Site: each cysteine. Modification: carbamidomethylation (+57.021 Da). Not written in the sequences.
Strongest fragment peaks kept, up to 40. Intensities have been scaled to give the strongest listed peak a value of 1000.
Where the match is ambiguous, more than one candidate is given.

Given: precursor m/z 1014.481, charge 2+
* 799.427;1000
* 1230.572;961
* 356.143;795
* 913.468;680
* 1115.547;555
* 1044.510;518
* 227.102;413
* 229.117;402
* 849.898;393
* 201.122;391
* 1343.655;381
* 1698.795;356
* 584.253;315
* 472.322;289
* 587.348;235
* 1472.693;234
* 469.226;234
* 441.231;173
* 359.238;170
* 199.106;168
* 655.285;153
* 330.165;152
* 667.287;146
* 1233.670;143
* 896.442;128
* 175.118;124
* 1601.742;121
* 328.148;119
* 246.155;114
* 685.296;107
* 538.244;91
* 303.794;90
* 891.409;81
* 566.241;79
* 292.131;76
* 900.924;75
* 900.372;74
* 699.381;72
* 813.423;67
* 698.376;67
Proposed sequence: DLTPEEIDAMNPDDIIAR
Posterior probability: 0.99
Could also be: none
Mods: none; Elemental formula: C85H138N22O33S; From protein: Eukaryotic translation initiation factor 3 subunit A (LOC116287107, A0A6P8H2E0); Location: 655-672; Measured neutral mass: 2026.947 Da; Order not fixed by the main ion series: D1-L2, P12-D13
Interpreted peaks:
* 799.427;1000 y7
* 1230.572;961 y11
* 356.143;795 int. PEE
* 913.468;680 y8
* 1115.547;555 y10
* 1044.510;518 y9
* 227.102;413 int. PE
* 229.117;402 b2
* 849.898;393 y15++
* 201.122;391 a2
* 1343.655;381 y12
* 1698.795;356 y15
* 584.253;315 int. PEEID
* 472.322;289 y4
* 587.348;235 y5
* 1472.693;234 y13
* 469.226;234 int. PEEI
* 441.231;173 int. LTPE
* 359.238;170 y3
* 199.106;168 int. TP
* 655.285;153 int. PEEIDA
* 330.165;152 b3
* 667.287;146 b6-H2O
* 1233.670;143 n/a
* 896.442;128 y8-NH3
* 175.118;124 y1
* 1601.742;121 y14
* 328.148;119 int. TPE
* 246.155;114 y2
* 685.296;107 b6
* 538.244;91 b5-H2O
* 303.794;90 n/a
* 891.409;81 y16-H2O++
* 566.241;79 n/a
* 292.131;76 n/a
* 900.924;75 n/a
* 900.372;74 n/a
* 699.381;72 n/a
* 813.423;67 n/a
* 698.376;67 n/a

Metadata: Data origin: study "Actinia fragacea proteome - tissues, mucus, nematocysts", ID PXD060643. Species sampled: Actinia fragacea. The sample: extract: SDT buffer protein extract, trypsin digest. enzyme=trypsin. The experiment used Q Exactive HF as its mass spectrometer.